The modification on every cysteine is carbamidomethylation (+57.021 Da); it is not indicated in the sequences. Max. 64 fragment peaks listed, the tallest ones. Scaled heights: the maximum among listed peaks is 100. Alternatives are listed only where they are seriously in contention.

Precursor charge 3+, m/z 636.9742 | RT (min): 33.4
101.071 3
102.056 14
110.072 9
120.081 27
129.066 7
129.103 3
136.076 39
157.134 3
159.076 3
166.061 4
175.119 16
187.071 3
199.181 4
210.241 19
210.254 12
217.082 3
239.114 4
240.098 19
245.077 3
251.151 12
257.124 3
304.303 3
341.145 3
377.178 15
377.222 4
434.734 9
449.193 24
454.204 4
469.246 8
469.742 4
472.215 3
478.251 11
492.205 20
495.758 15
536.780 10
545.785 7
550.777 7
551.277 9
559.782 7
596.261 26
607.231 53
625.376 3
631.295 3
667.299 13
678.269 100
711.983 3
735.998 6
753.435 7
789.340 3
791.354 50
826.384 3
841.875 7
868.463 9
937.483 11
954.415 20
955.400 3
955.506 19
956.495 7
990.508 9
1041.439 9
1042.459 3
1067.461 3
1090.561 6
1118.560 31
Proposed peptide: LLRQNQDSYLADDSDR
Conf.: confident, 99%
Alternative assignments: none in contention
Mods: none | Precursor error: +1.8 ppm | Matched intensity: 59% | Cleavages seen: 11 of 15 | Protein's organism: Homo sapiens | Residues the ladder does not order: R3-N5, S14-D15
Annotated peaks: 175.119 y1; 377.178 y3; 492.205 y4; 607.231 y5; 678.269 y6; 791.354 y7; 954.415 y8; 1041.439 y9; 841.875 y14++; 625.376 b5; 753.435 b6; 377.222 b6++; 868.463 b7; 434.734 b7++; 478.251 b8++; 1118.560 b9; 559.782 b9++; 937.483 b8-H2O; 469.246 b8-H2O++; 469.742 b8-NH3++; 550.777 b9-H2O++; 199.181 a2; 1090.561 a9; 631.295 precursor-NH3+++; 159.076 internal-AD-CO; 187.071 internal-AD; 101.071 Q immonium; 136.076 Y immonium

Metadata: The sample comes from Homo sapiens. Recorded for this sample: strain: U2OS; material: cells; method: Q Exactive HF; fraction: F1. Proteolysis: trypsin. Which fragmentation method? HCD.